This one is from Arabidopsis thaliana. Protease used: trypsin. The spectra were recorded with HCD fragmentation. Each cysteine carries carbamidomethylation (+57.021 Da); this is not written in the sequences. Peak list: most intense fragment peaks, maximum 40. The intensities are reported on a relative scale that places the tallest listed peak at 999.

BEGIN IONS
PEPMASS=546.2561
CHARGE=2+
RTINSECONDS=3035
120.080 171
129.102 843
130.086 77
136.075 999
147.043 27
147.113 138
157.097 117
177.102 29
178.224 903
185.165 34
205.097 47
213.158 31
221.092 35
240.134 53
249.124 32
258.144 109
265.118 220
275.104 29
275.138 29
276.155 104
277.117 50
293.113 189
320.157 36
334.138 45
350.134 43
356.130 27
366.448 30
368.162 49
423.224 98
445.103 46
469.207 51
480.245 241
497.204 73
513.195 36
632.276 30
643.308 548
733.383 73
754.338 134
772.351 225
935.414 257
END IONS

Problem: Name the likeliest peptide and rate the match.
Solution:
1. GVYEYGFEK (almost certain, 99%)

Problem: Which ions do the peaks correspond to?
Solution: 147.113 is y1, 276.155 is y2, 423.224 is y3, 480.245 is y4, 643.308 is y5, 772.351 is y6, 935.414 is y7, 157.097 is b2, 320.157 is b3, 130.086 is y1-NH3, 258.144 is y2-H2O, 754.338 is y6-H2O, 129.102 is a2, 177.102 is int GF-CO, 205.097 is int GF, 221.092 is int YG, 249.124 is int FE-CO, 265.118 is int YE-CO, 275.104 is int YE-H2O, 277.117 is int FE, 293.113 is int YE, 334.138 is int GFE, 350.134 is int EYG, 368.162 is int YGF, 497.204 is int EYGF, 513.195 is int YEYG, 120.080 is F immonium, 136.075 is Y immonium

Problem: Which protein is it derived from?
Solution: Eukaryotic initiation factor 4A-III homolog (EIF4A3, Q94A52), residues 49 to 57 (not unique: other genes encoding it, 2).

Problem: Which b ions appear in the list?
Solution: b2 and b3.

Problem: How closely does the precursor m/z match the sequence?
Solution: Calculated m/z 546.2558 implies an error of +0.5 ppm.

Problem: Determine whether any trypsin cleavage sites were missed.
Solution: It has none.